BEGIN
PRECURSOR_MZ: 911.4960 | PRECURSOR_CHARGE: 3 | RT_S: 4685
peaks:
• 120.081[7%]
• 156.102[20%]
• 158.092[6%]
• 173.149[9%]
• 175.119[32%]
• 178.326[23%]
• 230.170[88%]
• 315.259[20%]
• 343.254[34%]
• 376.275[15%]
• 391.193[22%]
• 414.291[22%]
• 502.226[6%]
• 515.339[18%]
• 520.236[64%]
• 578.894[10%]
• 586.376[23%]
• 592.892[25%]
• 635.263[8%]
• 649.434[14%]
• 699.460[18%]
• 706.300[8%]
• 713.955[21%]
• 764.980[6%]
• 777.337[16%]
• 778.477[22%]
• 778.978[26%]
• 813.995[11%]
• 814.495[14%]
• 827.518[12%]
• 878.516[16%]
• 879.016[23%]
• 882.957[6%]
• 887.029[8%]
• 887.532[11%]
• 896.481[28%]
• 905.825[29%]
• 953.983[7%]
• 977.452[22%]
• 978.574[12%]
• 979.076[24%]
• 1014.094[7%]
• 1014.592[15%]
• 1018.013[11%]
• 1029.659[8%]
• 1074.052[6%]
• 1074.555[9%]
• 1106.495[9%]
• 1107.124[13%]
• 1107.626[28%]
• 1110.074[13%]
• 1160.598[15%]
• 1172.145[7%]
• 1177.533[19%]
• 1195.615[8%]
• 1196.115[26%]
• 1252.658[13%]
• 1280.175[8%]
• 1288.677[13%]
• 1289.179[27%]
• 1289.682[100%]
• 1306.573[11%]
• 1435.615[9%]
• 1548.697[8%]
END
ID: (tmt)-LATALQK(tmt)LEEAEK(lac)AADESER (prob. 75%); or something else (prob. 25%)
Measured neutral mass: 2731.466 Da
Labelled peaks:
158.092,y(1)-NH3
175.119,y(1)
230.170,tag ion
315.259,a(1)
343.254,b(1)
391.193,y(3)
414.291,b(2)
502.226,y(4)-H2O
515.339,b(3)
520.236,y(4)
586.376,b(4)
592.892,b(7)++
635.263,y(5)
649.434,b(8)++
699.460,b(5)
706.300,y(6)
713.955,b(9)++
777.337,y(7)
778.477,b(10)++
778.978,b(10)++ 13C
813.995,b(11)++
814.495,b(11)++ 13C
827.518,b(6)
878.516,b(12)++
879.016,b(12)++ 13C
905.825,prec-NH3+++
977.452,y(8)
978.574,b(13)++
979.076,b(13)++ 13C
1014.094,b(14)++
1014.592,b(14)++ 13C
1074.052,y(16)++
1074.555,y(16)++ 13C
1106.495,y(9)
1107.124,b(16)++
1107.626,b(16)++ 13C
1177.533,y(10)
1195.615,y(19)++
1306.573,y(11)
1435.615,y(12)
1548.697,y(13)

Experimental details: The sample is from Mus musculus. Experimental condition: strain: C57BL/6J; material: quadriceps muscle; extract: TiO2 phosphopeptide enrichment (acetyl-lysine flow-through); sex: male; mixed groups: young, aged, aged + Corylin, pooled reference. The protease used was trypsin. Acquisition was done on Orbitrap Fusion Lumos.